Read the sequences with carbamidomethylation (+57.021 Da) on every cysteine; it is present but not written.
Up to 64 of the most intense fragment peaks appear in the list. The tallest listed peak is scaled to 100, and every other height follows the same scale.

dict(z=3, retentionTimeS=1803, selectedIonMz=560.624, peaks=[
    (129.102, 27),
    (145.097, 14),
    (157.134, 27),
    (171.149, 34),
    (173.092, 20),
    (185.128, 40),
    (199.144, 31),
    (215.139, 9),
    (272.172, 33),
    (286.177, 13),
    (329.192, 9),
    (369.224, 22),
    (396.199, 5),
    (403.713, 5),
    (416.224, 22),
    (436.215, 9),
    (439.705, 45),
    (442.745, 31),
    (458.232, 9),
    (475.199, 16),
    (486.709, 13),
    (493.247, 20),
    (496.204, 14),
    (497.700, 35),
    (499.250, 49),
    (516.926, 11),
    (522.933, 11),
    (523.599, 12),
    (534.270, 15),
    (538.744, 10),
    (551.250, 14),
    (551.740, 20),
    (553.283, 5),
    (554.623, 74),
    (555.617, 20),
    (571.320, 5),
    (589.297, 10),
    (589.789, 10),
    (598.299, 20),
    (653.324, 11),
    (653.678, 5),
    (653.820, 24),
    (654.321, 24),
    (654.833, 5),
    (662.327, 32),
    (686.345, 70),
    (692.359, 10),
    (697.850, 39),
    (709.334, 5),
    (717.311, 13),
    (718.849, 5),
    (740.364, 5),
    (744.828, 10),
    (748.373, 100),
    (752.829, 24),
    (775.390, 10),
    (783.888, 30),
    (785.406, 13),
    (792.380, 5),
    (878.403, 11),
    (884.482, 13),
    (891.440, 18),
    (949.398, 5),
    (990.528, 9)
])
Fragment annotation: y4 = 416.22 | y5 +H = 553.28 | y6 +T = 654.32 | y7^2 +H = 396.20 | y9^2 +YL = 534.27 | y10^2 +Q = 598.30 | y11^2 +Q = 662.33 | y12^2 +A = 697.85 | y13^2 +T = 748.37 | y13^3 = 499.25 | y14^2 +A = 783.89 | y14^3 = 522.93 | b2 +LA = 185.13 | b3 +T = 286.18 | y10-H2O^2 = 589.30 | y10-NH3^2 = 589.79 | y11-H2O^2 = 653.32 | y11-NH3^2 = 653.82 | y14-NH3^2 = 775.39 | a2 = 157.13 | precursor-H2O^3 = 554.62
Sequence: LATAQQYLHTHPSGR
Certainty: confident, 99%
Mods: none
Formula: C73H114N24O22
Calculated mass: 1678.8540 Da
Matched intensity: 44%
Protein: Advillin (AVIL, O75366)
Taxon: Homo sapiens

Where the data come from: Sample organism: Homo sapiens. How were the ions fragmented? By HCD.